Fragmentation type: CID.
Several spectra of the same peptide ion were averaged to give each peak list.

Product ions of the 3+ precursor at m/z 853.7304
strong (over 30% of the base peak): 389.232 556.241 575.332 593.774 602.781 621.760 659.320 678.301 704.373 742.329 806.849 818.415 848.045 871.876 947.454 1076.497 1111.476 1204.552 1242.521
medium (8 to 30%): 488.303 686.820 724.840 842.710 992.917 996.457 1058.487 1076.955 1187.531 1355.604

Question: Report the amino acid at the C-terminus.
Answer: The residue is lysine (K).

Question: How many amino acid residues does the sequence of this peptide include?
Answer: The peptide has 22 residues.

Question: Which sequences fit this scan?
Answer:
#1 EASTLHDELDMLQEENESVLEK, 99%

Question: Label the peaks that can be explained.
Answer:
- 389.232: y3
- 488.303: y4
- 575.332: y5
- 704.373: y6
- 818.415: y7
- 947.454: y8
- 1076.497: y9
- 1204.552: y10
- 602.781: y10(2+)
- 659.320: y11(2+)
- 724.840: y12(2+)
- 996.457: b9
- 1111.476: b10
- 556.241: b10(2+)
- 1242.521: b11
- 621.760: b11(2+)
- 1355.604: b12
- 678.301: b12(2+)
- 742.329: b13(2+)
- 806.849: b14(2+)
- 992.917: b17(2+)
- 1058.487: y9-18
- 1187.531: y10-17
- 593.774: y10-18(2+)
- 1076.955: b19-18(2+)
- 848.045: p-17(3+)

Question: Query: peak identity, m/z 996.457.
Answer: At m/z 996.457 the ion is b9, which denotes the first 9 residues (EASTLHDEL), charge 1+.